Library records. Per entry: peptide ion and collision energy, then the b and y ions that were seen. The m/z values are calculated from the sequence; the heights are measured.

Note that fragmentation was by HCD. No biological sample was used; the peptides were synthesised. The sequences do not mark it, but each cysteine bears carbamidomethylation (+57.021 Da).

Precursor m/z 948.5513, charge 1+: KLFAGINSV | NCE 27
242.186=0.03 (b2)
319.161=0.06 (y3)
460.292=0.32 (b4)
489.267=0.04 (y5)
517.313=0.20 (b5)
560.304=0.14 (y6)
630.397=1.00 (b6)
707.372=0.25 (y7)
744.440=0.39 (b7)
820.456=0.10 (y8)
831.472=0.33 (b8)

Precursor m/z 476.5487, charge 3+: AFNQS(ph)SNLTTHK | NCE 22
147.113=0.05 (y1)
219.113=0.27 (b2)
300.179=0.02 (y5 2+)
333.156=0.02 (b3)
385.219=0.05 (y3)
400.717=0.03 (y7 2+)
461.214=0.10 (b4)
484.216=0.03 (y8 2+)
486.267=0.17 (y4)
599.351=0.05 (y5)
605.267=1.00 (y10 2+)
678.801=0.20 (y11 2+)
800.426=0.04 (y7)
829.288=0.04 (b7)
967.424=0.04 (y8)

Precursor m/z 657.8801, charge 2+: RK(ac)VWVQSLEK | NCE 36
147.113=0.55 (y1)
276.155=0.35 (y2)
327.214=0.07 (b2)
356.219=0.15 (b5 2+)
389.239=0.13 (y3)
420.248=0.11 (b6 2+)
426.282=0.21 (b3)
463.764=0.20 (b7 2+)
476.271=0.24 (y4)
604.330=0.03 (y5)
612.362=0.71 (b4)
703.398=0.05 (y6)
711.430=1.00 (b5)
839.489=0.59 (b6)
889.478=0.03 (y7)
926.521=0.75 (b7)
1039.605=0.30 (b8)
1168.647=0.40 (b9)

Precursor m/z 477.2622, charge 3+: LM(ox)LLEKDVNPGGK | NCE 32
147.113=0.06 (y1)
179.608=0.06 (y4 2+)
204.134=0.08 (y2)
261.127=0.25 (b2)
261.156=0.18 (y3)
358.208=1.00 (y4)
374.211=0.21 (b3)
407.725=0.03 (y8 2+)
430.233=0.02 (b7 2+)
472.251=0.03 (y5)
487.295=0.04 (b4)
528.788=0.04 (y10 2+)
571.320=0.01 (y6)
585.330=0.02 (y11 2+)
616.337=0.05 (b5)
658.848=0.02 (y12 2+)
814.442=0.04 (y8)
859.459=0.03 (b7)
943.484=0.05 (y9)
1056.568=0.02 (y10)

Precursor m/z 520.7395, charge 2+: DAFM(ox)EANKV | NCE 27
118.086=0.09 (y1)
187.071=0.36 (b2)
246.181=0.21 (y2)
334.140=0.25 (b3)
354.173=0.08 (y6 2+)
360.224=0.16 (y3)
427.707=1.00 (y7 2+)
431.261=0.20 (y4)
463.226=0.06 (y8 2+)
481.175=0.15 (b4)
560.304=0.44 (y5)
610.218=0.12 (b5)
681.255=0.13 (b6)
707.339=0.70 (y6)
795.298=0.08 (b7)
854.408=0.47 (y7)
923.393=0.05 (b8)

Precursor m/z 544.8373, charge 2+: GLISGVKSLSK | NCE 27
147.113=0.09 (y1)
171.113=0.18 (b2)
234.145=0.10 (y2)
284.197=0.19 (b3)
359.727=0.02 (y7 2+)
371.229=0.09 (b4)
403.243=0.36 (y8 2+)
434.261=0.10 (y4)
459.785=0.89 (y9 2+)
516.327=0.06 (y10 2+)
527.319=0.09 (b6)
562.356=0.12 (y5)
661.424=0.07 (y6)
718.446=0.35 (y7)
742.446=0.03 (b8)
805.478=1.00 (y8)
855.530=0.05 (b9)
918.562=0.27 (y9)
942.562=0.06 (b10)

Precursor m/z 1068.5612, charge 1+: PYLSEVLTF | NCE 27
261.123=0.27 (b2)
374.207=0.42 (b3)
461.239=0.16 (b4)
590.282=0.72 (b5)
689.350=1.00 (b6)
802.435=0.43 (b7)
903.482=0.24 (b8)

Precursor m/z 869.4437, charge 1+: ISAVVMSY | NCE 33
182.081=0.10 (y1)
201.123=0.15 (b2)
269.113=0.43 (y2)
272.160=0.56 (b3)
371.229=1.00 (b4)
400.154=0.12 (y3)
470.297=0.27 (b5)
499.222=0.03 (y4)
601.338=0.05 (b6)

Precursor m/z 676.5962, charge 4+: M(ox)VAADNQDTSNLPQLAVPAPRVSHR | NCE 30
175.119=0.05 (y1)
247.111=0.05 (b2)
318.148=0.05 (b3)
389.185=0.02 (b4)
460.265=0.04 (y8 2+)
476.613=0.18 (y13 3+)
504.212=0.02 (b5)
509.799=0.03 (y9 2+)
545.317=0.11 (y10 2+)
601.859=0.15 (y11 2+)
618.255=0.01 (b6)
665.889=0.08 (y12 2+)
714.415=1.00 (y13 2+)
746.314=0.02 (b7)
770.957=0.04 (y14 2+)
827.979=0.05 (y15 2+)
861.341=0.03 (b8)
871.495=0.05 (y16 2+)
919.522=0.02 (y8)
922.018=0.03 (y17 2+)
979.532=0.02 (y18 2+)
1163.463=0.03 (b11)
1276.547=0.02 (b12)